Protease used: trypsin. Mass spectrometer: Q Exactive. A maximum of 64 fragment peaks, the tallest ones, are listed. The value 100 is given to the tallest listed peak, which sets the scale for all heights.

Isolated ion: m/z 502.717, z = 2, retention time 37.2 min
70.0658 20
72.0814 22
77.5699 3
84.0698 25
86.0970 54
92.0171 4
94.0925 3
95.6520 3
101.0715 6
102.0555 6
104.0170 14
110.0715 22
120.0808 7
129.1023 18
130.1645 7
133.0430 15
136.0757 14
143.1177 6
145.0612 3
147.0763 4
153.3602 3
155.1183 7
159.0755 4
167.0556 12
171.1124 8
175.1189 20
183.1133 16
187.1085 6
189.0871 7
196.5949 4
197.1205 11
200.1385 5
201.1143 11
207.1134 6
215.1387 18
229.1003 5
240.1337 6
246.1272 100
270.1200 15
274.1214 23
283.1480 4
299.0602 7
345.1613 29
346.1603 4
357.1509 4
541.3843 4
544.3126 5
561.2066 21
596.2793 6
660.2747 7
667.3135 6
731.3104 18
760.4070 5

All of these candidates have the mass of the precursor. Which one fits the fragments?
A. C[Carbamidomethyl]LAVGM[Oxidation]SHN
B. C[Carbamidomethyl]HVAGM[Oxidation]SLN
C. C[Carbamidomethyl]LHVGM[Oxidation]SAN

Which one? A, C[Carbamidomethyl]LAVGM[Oxidation]SHN. Count the b and y ions that match: 7 for A, 0 for B and 2 for C.

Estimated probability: 0.98
Fragment ions: y2+ 270.1200; y3+ 357.1509; y5+ 561.2066; y6+ 660.2747; y7+ 731.3104; b2+ 274.1214; b3+ 345.1613; y6-CH4SO+ 596.2793; y7-CH4SO+ 667.3135; a1+ 133.0430; a2+ 246.1272; internal AV-CO 143.1177; internal AV 171.1124; imm V 72.0814; imm L/I 86.0970; imm H 110.0715